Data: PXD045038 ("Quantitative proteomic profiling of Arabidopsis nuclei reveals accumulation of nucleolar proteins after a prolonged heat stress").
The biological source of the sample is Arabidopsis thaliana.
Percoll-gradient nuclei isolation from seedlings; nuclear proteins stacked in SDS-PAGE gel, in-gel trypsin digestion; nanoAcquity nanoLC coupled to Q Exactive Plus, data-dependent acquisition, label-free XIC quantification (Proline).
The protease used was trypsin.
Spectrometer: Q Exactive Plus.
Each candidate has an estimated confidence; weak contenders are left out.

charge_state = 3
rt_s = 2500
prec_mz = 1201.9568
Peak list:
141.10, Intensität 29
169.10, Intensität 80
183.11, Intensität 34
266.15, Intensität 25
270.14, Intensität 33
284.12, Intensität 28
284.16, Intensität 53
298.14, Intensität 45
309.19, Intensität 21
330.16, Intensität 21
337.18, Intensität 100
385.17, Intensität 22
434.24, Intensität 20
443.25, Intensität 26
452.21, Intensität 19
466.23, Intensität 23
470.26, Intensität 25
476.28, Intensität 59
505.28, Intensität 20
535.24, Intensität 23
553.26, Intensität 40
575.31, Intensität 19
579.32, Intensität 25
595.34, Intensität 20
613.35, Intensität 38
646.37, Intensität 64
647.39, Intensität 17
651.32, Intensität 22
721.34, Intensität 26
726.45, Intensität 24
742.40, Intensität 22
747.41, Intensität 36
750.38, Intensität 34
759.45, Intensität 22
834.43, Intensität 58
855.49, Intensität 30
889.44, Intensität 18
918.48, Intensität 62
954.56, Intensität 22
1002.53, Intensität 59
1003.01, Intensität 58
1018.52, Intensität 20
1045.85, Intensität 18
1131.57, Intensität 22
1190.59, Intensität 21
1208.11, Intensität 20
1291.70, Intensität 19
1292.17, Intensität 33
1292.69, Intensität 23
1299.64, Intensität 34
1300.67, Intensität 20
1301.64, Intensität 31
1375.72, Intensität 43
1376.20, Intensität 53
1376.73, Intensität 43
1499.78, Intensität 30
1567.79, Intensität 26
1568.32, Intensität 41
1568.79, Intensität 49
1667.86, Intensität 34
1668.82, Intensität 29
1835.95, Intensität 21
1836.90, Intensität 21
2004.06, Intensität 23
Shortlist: {"VTTPAPADTPAPAPAEIPAPAPAPTPADVTKDVAEEK": 0.90}
Mods: none
Formula: C160H255N39O55
Monoisotopic mass: 3602.8356 Da
Precursor mass error: +3.6 ppm
Peak annotations:
  575.31 y5
  1018.52 y9
  1301.64 y12 +PAD
  651.32 y12^2
  1499.78 y14 +PT
  750.38 y14^2
  1667.86 y16 +PA
  834.43 y16^2
  1835.95 y18 +PA
  918.48 y18^2
  2004.06 y20 +PA
  1002.53 y20^2
  1291.70 y26^2
  1375.72 y28^2 +PA
  1567.79 y32^2
  470.26 b5
  1190.59 b13
  183.11 b2-H2O
  284.16 b3-H2O
  266.15 internal-PAP
  284.12 internal-PAD
  298.14 internal-PAE
  434.24 internal-PAPAP
  466.23 internal-PAPAE
  505.28 internal-PAPAPA
  553.26 internal-PAPADT
  579.32 internal-PAPAEI